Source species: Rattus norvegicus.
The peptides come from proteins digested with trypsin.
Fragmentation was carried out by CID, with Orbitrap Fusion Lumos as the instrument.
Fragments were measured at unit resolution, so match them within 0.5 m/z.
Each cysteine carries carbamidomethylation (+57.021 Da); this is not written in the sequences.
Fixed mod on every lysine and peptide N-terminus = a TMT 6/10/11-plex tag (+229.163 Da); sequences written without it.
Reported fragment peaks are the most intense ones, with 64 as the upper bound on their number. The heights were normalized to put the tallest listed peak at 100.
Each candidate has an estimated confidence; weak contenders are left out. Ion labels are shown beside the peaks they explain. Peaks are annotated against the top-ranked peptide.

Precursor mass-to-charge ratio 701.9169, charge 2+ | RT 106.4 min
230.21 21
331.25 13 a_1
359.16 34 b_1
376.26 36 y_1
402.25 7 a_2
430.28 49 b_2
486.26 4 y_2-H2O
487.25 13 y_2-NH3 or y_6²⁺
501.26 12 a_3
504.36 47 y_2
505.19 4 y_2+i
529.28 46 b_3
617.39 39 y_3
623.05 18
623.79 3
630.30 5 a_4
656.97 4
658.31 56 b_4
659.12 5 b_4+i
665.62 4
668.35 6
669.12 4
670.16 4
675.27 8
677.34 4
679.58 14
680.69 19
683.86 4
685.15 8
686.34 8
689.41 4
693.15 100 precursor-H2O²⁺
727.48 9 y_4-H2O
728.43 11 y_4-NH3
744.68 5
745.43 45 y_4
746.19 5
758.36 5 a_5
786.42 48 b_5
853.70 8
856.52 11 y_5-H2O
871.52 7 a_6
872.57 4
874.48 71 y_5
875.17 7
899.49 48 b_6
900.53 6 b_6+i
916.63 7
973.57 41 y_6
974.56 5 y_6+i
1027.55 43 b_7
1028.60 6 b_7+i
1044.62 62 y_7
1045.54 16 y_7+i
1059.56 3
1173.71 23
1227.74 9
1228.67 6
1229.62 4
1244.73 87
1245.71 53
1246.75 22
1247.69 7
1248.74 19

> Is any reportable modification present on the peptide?
No, nothing to report.

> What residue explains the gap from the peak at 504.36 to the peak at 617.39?
A gap of 113.03 fits leucine or isoleucine (L/I), residue mass 113.08.

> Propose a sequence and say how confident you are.
EAVEQLQK 99%

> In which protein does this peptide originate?
Apolipoprotein A-IV (Apoa4, P02651), residues 44 to 51.